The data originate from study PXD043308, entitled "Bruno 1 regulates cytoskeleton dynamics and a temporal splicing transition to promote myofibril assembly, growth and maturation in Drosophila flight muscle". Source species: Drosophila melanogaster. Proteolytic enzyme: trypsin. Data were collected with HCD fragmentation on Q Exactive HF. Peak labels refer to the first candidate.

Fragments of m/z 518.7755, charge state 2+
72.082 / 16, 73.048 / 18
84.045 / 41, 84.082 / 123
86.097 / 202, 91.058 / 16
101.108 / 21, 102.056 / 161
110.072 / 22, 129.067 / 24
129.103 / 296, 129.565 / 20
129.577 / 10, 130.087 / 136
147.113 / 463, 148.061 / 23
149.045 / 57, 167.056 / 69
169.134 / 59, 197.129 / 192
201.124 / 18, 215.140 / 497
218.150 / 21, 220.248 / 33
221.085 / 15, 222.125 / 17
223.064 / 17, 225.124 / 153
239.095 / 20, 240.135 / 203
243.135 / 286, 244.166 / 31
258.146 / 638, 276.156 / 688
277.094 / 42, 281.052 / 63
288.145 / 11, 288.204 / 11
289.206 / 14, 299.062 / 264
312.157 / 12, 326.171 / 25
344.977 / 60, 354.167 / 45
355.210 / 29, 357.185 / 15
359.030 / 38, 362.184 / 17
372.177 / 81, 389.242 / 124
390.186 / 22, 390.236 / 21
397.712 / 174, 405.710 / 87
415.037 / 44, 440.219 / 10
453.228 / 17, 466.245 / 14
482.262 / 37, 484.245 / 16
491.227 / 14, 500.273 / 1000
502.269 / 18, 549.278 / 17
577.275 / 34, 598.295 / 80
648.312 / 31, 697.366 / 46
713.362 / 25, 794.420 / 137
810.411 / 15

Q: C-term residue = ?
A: K, that is, lysine.

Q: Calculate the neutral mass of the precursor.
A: 1035.536 Da, from (m/z − 1.00728) × 2.

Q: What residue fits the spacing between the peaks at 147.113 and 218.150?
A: They sit 71.037 apart, and that matches alanine (A) (residue mass 71.037).

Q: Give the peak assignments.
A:
147.113	y1
218.150	y2
355.210	y3
598.295	y5
697.366	y6
794.420	y7
397.712	y7 2+
243.135	b2
129.103	y1-H2O
130.087	y1-NH3
201.124	y2-NH3
466.245	y4-NH3
453.228	y8-H2O 2+
225.124	b2-H2O
215.140	a2
312.157	internal PVD
326.171	internal EPV
577.275	internal PVDQH
648.312	internal PVDQHA
72.082	V immonium
84.045	E-H2O immonium
84.082	K-NH3 immonium
86.097	L/I immonium
101.108	K immonium
102.056	E immonium
110.072	H immonium

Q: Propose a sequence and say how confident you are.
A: IEPVDQHAK (very high, 98%)

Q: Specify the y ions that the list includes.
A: y1, y2, y3, y5, y6 and y7.

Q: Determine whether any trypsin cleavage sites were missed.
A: Missed sites: 0.